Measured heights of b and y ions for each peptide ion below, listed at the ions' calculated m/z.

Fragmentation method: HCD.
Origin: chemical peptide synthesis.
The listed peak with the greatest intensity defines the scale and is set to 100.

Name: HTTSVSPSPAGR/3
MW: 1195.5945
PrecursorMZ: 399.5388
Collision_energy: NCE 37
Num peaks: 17
175.119 21 y1
200.619 14 y4(2+)
232.140 7 y2
239.114 33 b2
244.135 3 y5(2+)
292.661 2 y6(2+)
303.178 20 y3
307.151 2 b6(2+)
340.162 4 b3
399.193 2 b8(2+)
400.230 100 y4
427.194 15 b4
487.262 25 y5
526.262 5 b5
584.315 27 y6
613.294 3 b6
671.347 3 y7

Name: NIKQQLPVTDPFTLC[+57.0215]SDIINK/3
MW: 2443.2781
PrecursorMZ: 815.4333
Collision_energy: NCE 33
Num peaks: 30
147.113 20 y1
228.134 28 b2
261.156 74 y2
306.677 6 b5(2+)
356.229 6 b3
363.219 12 b6(2+)
374.240 49 y3
411.745 16 b7(2+)
461.279 4 b8(2+)
484.288 18 b4
487.324 25 y4
511.803 4 b9(2+)
602.351 12 y5
612.346 39 b5
617.843 5 b11(2+)
654.337 52 y11(2+)
689.383 34 y6
691.377 6 b12(2+)
725.430 100 b6
849.413 75 y7
860.435 8 y15(2+)
921.552 15 b8
962.498 46 y8
1022.599 4 b9
1063.545 65 y9
1137.626 31 b10
1210.614 21 y10
1307.666 68 y11
1422.693 13 y12
1523.741 12 y13

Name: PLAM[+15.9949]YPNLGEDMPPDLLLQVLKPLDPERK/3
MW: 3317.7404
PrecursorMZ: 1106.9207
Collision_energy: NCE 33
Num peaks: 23
147.113 6 y1
211.144 17 b2
282.181 25 b3
303.214 5 y2
427.740 2 y7(2+)
429.217 31 b4
529.309 100 y4
592.280 29 b5
803.376 4 b7
831.519 4 y14(2+)
854.473 52 y7
916.460 9 b8
982.568 16 y8
986.086 17 y17(2+)
1051.606 6 y18(2+)
1095.652 17 y9
1194.720 8 y10
1202.151 7 y21(2+)
1217.551 9 b11
1322.779 8 y11
1348.591 16 b12
1364.241 11 y24(2+)
1435.863 5 y12

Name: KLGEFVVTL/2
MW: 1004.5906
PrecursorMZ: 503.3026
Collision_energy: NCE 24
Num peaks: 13
132.102 27 y1
233.150 77 y2
242.186 1 b2
332.218 5 y3
337.697 2 b6(2+)
387.231 4 b7(2+)
428.250 2 b4
437.755 17 b8(2+)
575.319 4 b5
578.355 1 y5
674.387 30 b6
773.456 100 b7
874.503 45 b8

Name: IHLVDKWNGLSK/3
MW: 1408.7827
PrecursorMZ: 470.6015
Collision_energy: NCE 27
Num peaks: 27
147.113 9 y1
234.145 8 y2
251.150 56 b2
347.229 1 y3
352.690 3 y6(2+)
364.234 14 b3
404.250 8 y4
416.737 14 y7(2+)
446.756 3 b7(2+)
463.303 3 b4
474.251 13 y8(2+)
503.777 1 b8(2+)
518.293 15 y5
523.785 29 y9(2+)
532.288 1 b9(2+)
578.330 5 b5
580.327 100 y10(2+)
588.830 1 b10(2+)
632.346 2 b11(2+)
648.857 26 y11(2+)
704.373 15 y6
706.425 3 b6
832.468 3 y7
892.504 1 b7
947.495 12 y8
1046.563 3 y9
1159.647 1 y10

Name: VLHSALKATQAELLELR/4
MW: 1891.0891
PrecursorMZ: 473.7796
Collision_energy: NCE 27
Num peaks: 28
175.119 11 y1
213.160 8 b2
265.668 13 y4(2+)
288.203 39 y2
322.211 4 y5(2+)
350.219 12 b3
350.542 2 b10(3+)
374.221 1 b11(3+)
410.756 1 b8(2+)
417.246 97 y3
437.251 3 b4
461.279 4 b9(2+)
508.288 12 b5
525.309 16 b10(2+)
530.330 100 y4
560.653 5 y15(3+)
560.827 35 b11(2+)
621.372 13 b6
625.349 64 b12(2+)
643.414 60 y5
681.891 25 b13(2+)
738.433 1 b14(2+)
749.467 3 b7
772.456 8 y6
820.504 2 b8
843.493 2 y7
921.552 1 b9
1249.690 2 b12

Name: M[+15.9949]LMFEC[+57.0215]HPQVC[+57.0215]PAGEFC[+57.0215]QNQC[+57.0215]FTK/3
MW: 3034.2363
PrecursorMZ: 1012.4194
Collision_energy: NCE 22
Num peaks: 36
147.113 16 y1
248.160 25 y2
261.127 74 b2
392.167 73 b3
395.229 17 y3
539.236 10 b4
543.229 9 y8(2+)
555.260 27 y4
595.743 9 b9(2+)
616.763 19 y9(2+)
645.277 15 b10(2+)
668.278 6 b5
681.284 7 y10(2+)
683.318 12 y5
709.795 10 y11(2+)
725.293 41 b11(2+)
793.840 100 y13(2+)
797.361 21 y6
809.338 20 b13(2+)
837.848 9 b14(2+)
873.855 46 y14(2+)
902.370 23 b15(2+)
925.420 28 y7
975.904 7 b16(2+)
1035.945 19 y17(2+)
1055.919 7 b17(2+)
1085.450 37 y8
1176.970 7 b19(2+)
1232.519 30 y9
1240.999 8 b20(2+)
1249.011 12 y20(2+)
1289.548 27 b10
1322.545 36 y21(2+)
1418.583 27 y11
1449.578 33 b11
1586.673 38 y13

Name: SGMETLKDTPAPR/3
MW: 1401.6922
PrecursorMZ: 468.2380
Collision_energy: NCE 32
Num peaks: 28
145.061 19 b2
175.119 8 y1
220.634 27 y4(2+)
271.158 1 y5(2+)
272.172 20 y2
276.101 7 b3
343.209 13 y3
392.719 19 y7(2+)
405.144 2 b4
431.702 1 b8(2+)
440.262 100 y4
449.261 8 y8(2+)
482.226 1 b9(2+)
499.785 22 y9(2+)
506.192 2 b5
541.309 44 y5
564.306 30 y10(2+)
619.276 1 b6
629.827 22 y11(2+)
656.336 45 y6
658.337 31 y12(2+)
747.371 1 b7
784.431 25 y7
862.398 6 b8
897.515 8 y8
963.445 2 b9
998.563 5 y9
1127.605 2 y10

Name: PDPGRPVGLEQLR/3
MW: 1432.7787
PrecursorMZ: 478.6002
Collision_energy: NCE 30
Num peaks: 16
175.119 2 y1
213.087 9 b2
262.135 1 b5(2+)
288.203 1 y2
310.661 1 b6(2+)
329.698 1 y5(2+)
416.262 1 y3
456.269 1 y8(2+)
534.320 1 y9(2+)
545.304 1 y4
562.830 3 y10(2+)
611.357 100 y11(2+)
658.388 1 y5
668.870 7 y12(2+)
715.410 1 y6
911.531 3 y8